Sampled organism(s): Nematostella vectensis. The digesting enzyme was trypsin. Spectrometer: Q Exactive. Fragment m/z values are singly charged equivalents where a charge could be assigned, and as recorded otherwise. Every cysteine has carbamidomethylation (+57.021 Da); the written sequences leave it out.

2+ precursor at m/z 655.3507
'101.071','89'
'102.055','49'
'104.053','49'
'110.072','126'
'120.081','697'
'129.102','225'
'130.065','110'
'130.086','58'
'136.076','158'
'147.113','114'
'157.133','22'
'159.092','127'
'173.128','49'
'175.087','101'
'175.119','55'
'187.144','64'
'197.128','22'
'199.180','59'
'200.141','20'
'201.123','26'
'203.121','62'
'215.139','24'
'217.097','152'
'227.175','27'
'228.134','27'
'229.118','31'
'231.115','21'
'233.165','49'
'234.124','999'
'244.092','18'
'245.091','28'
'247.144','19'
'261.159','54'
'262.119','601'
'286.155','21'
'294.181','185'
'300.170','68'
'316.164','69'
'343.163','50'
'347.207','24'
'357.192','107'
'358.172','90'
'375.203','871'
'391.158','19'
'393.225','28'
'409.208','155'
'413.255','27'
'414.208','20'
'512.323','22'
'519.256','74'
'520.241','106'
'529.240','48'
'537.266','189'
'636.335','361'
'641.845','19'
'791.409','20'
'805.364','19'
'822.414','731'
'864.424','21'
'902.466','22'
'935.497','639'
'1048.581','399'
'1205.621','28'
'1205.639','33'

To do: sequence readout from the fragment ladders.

The precursor m/z of 655.3507 at charge 2+ translates to a neutral mass of 1308.687 Da.

y fragments, read from the C-terminus, starting with one water and one proton (19.018):
y1 147.113: +128.095 = K
y2 294.181: +147.068 = F
y3 409.208: +115.027 = D
y4 537.266: +128.058 = Q
y5 636.335: +99.069 = V
y6 822.414: +186.079 = W
y7 935.497: +113.083 = L/I
y8 1048.581: +113.084 = L/I
Delta (MH+ - last y): 261.11 = a gap that could be F + N

b ladder from the N-terminus, baseline proton = 1.007:
b2 262.119: +261.112 = a gap that could be F + N
b3 375.203: +113.084 = L/I

That gives [261.112]LLWVQDFK; these steps do not settle the rest. I and L are not distinguished.

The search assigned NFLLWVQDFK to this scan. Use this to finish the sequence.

- NF: calculated 261.111, observed 261.112
The peptide's calculated mass is 1308.687 Da.

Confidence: almost certain, 99%
Assigned peaks: 101.071 -> imm. Q, 120.081 -> imm. F, 129.102 -> y1-H2O, 130.086 -> y1-NH3, 147.113 -> y1, 159.092 -> imm. W, 199.180 -> LL-CO internal, 200.141 -> VQ-CO internal, 227.175 -> LL internal, 228.134 -> VQ internal, 233.165 -> FL-CO internal, 234.124 -> a2, 244.092 -> QD internal, 245.091 -> b2-NH3, 261.159 -> FL internal, 262.119 -> b2, 286.155 -> WV internal, 294.181 -> y2, 300.170 -> LW internal, 343.163 -> VQD internal, 347.207 -> a3, 357.192 -> b3-H2O, 358.172 -> b3-NH3, 375.203 -> b3, 391.158 -> QDF internal, 409.208 -> y3, 413.255 -> LLW internal, 512.323 -> LLWV internal, 519.256 -> y4-H2O, 520.241 -> y4-NH3, 529.240 -> WVQD internal, 537.266 -> y4, 636.335 -> y5, 822.414 -> y6, 935.497 -> y7, 1048.581 -> y8